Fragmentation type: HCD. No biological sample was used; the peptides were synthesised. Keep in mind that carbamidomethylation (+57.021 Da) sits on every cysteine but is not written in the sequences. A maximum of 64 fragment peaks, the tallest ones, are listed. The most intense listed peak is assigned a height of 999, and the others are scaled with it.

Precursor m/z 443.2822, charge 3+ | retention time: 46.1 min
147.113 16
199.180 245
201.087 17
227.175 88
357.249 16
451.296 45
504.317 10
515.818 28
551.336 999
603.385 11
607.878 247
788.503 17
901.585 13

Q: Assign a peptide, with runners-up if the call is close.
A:
1. LIAELGKVFPLK (0.99)

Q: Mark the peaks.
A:
147.113	y1
199.180	a2
201.087	int AE
227.175	b2
357.249	y3
451.296	y8++
504.317	y4
515.818	y9++
551.336	y10++
603.385	y5
607.878	y11++
788.503	y7
901.585	y8

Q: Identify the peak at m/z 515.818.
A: m/z 515.818 = y9++; the last 9 residues (ELGKVFPLK), charge 2+.

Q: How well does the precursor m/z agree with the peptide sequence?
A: -2.1 ppm, based on a calculated m/z of 443.2831.

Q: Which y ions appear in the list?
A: y1, y3, y4, y5, y7, y8, y9, y10 and y11.

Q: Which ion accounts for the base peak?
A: At m/z 551.336: y10++, corresponding to the last 10 residues (AELGKVFPLK), charge 2+.